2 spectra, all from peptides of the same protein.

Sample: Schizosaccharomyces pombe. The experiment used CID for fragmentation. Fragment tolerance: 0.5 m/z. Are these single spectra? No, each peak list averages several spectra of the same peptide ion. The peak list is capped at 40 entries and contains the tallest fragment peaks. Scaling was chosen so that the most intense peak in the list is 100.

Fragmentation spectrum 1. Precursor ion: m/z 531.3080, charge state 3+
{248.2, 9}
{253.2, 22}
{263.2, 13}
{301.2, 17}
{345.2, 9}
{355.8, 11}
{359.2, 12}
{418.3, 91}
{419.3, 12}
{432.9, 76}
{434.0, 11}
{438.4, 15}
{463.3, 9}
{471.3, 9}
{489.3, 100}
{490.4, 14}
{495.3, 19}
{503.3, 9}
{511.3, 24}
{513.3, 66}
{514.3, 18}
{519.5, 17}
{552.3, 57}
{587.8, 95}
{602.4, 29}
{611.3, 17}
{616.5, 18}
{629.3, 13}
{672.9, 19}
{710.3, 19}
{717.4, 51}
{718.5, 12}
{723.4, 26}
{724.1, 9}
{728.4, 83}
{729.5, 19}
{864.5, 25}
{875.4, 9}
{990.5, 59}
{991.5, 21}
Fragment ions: 248.2 is y2; 418.3 is y4; 489.3 is y5; 602.4 is y6; 717.4 is y7; 359.2 is y7++; 864.5 is y8; 432.9 is y8++; 629.3 is b6; 728.4 is b7; 875.4 is b8; 438.4 is b8++; 990.5 is b9; 552.3 is b10++; 587.8 is b11++; 616.5 is b12++; 672.9 is b13++; 723.4 is b14++; 471.3 is y5-H2O; 611.3 is b6-H2O; 355.8 is b7-H2O++; 419.3 is y4 isotope; 490.4 is y5 isotope; 718.5 is y7 isotope; 729.5 is b7 isotope; 991.5 is b9 isotope
Peptide candidates:
1) VPAFLTVFDIAGLTK | very high

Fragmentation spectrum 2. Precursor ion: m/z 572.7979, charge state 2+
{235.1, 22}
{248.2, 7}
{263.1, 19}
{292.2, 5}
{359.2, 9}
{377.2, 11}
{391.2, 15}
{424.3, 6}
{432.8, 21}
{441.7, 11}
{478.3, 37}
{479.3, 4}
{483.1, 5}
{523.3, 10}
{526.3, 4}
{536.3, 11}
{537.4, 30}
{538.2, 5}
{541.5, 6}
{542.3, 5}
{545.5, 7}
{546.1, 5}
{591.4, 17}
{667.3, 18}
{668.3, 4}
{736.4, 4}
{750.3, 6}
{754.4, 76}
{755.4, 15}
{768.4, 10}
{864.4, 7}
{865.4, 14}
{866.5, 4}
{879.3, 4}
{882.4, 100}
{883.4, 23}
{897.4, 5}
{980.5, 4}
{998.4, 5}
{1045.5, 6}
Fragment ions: 248.2 is y2; 377.2 is y3; 478.3 is y4; 591.4 is y5; 754.4 is y6; 882.4 is y7; 441.7 is y7++; 1045.5 is y8; 523.3 is y8++; 263.1 is b2; 391.2 is b3; 667.3 is b5; 768.4 is b6; 897.4 is b7; 998.4 is b8; 359.2 is y3-H2O; 736.4 is y6-H2O; 864.4 is y7-H2O; 865.4 is y7-NH3; 432.8 is y7-H2O++; 536.3 is b4-H2O; 750.3 is b6-H2O; 879.3 is b7-H2O; 980.5 is b8-H2O; 235.1 is a2; 526.3 is a4; 479.3 is y4 isotope; 668.3 is b5 isotope; 755.4 is y6 isotope; 866.5 is y7-NH3 isotope; 883.4 is y7 isotope
Peptide candidates:
1) VYQYLTETK | very high

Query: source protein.
Obg-like ATPase 1 (SPAC27E2.03c, O13998).

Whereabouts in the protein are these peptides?
VPAFLTVFDIAGLTK (83-97), VYQYLTETK (192-200).

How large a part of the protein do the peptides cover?
They cover 6% of the protein, 24 of its 392 residues.